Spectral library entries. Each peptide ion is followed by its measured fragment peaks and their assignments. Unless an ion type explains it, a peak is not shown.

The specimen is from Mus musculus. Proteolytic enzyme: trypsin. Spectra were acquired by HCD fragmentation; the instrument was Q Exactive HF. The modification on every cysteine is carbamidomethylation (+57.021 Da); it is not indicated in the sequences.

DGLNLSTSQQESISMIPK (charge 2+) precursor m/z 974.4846
<peaks>
(129.102, 23) "y1-H2O"
(147.112, 21) "y1"
(173.055, 4) "b2"
(183.112, 6) "internal-LS-H2O"
(189.085, 4) "internal-ST"
(200.139, 13) "internal-LN-CO"
(201.122, 6) "internal-LS"
(226.153, 15) "y2-H2O"
(228.132, 23) "internal-LN"
(244.165, 100) "y2"
(258.143, 9) "a3"
(286.137, 27) "b3"
(357.249, 6) "y3"
(383.150, 5) "b4-NH3"
(400.178, 26) "b4"
(485.272, 6) "a5"
(513.264, 20) "b5"
(575.319, 8) "y5"
(583.271, 5) "b6-NH3"
(916.432, 4) "b9"
(1032.534, 6) "y9"
(1348.666, 15) "y12"
(1435.701, 33) "y13"
</peaks>
Match confidence: 99%